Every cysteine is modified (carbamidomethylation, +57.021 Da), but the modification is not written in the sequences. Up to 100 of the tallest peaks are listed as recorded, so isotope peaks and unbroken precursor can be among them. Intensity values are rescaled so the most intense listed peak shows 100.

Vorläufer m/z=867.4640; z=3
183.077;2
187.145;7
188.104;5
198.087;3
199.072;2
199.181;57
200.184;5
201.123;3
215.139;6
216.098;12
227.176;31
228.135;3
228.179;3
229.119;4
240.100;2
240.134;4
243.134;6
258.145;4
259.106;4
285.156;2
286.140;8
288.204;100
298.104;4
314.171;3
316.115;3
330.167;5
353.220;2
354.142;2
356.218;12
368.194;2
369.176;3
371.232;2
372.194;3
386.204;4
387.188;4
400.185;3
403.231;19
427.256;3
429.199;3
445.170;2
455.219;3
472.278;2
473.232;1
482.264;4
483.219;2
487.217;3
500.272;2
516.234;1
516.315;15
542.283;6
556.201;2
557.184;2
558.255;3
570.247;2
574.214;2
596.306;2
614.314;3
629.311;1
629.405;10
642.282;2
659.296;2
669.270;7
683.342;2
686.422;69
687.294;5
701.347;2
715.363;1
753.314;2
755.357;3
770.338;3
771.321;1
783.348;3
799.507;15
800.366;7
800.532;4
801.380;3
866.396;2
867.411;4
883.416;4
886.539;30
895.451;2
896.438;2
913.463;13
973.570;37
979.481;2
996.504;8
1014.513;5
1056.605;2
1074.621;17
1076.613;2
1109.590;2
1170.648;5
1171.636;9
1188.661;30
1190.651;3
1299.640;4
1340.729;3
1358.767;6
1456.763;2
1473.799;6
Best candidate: IIEADSGNITIDGINTSSIGLLDLR 99%
Modifications: none
Theoretical neutral mass: 2599.3705 Da
Precursor mass error: -0.1 ppm
Share of listed intensity explained: 85%
Organism: Sordaria macrospora
Stretches of unproven order: G7-I9, L24-R25
Labelled peaks: [(288.204, "y2"), (686.422, "y6"), (199.181, "a2"), (973.570, "y9"), (227.176, "b2"), (1188.661, "y11"), (886.539, "y8"), (403.231, "y3"), (1074.621, "y10"), (799.507, "y7"), (516.315, "y4"), (913.463, "b9"), (356.218, "b3"), (216.098, "internal-NT"), (629.405, "y5"), (1171.636, "y11-NH3"), (996.504, "b10-H2O"), (286.140, "internal-IDG"), (187.145, "internal-IT-CO"), (1358.767, "y13"), (542.283, "b5"), (215.139, "internal-IT"), (1473.799, "y14"), (243.134, "internal-IE"), (200.184, "a2 isotope"), (1014.513, "b10"), (1170.648, "y11-H2O"), (188.104, "internal-NT-CO"), (330.167, "internal-TID"), (258.145, "internal-SIG"), (298.104, "internal-EAD-H2O"), (229.119, "internal-ID"), (386.204, "y3-NH3"), (240.134, "internal-SIG-H2O"), (1299.640, "b13"), (387.188, "internal-TIDG"), (259.106, "internal-SGN"), (316.115, "internal-EAD"), (228.135, "internal-NI"), (228.179, "b2 isotope"), (198.087, "internal-NT-H2O"), (314.171, "internal-IEA"), (783.348, "b8-NH3"), (201.123, "internal-SI"), (400.185, "internal-DGIN"), (427.256, "b4"), (429.199, "internal-IEAD"), (1456.763, "y14-NH3"), (371.232, "internal-SIGL"), (896.438, "b9-NH3"), (285.156, "internal-GNI"), (895.451, "b9-H2O"), (1056.605, "y10-H2O"), (1109.590, "b11-H2O"), (629.311, "b6")]

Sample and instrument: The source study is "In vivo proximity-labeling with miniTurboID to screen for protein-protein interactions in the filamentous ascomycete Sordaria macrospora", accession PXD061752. Sample: Sordaria macrospora. The sample: material: mycelium, biotin affinity-enriched proteins; medium: Biomalt maize medium. Peptides were generated by digestion with trypsin. Spectra from Q Exactive HF. Note that fragments of known charge are reported as if singly charged.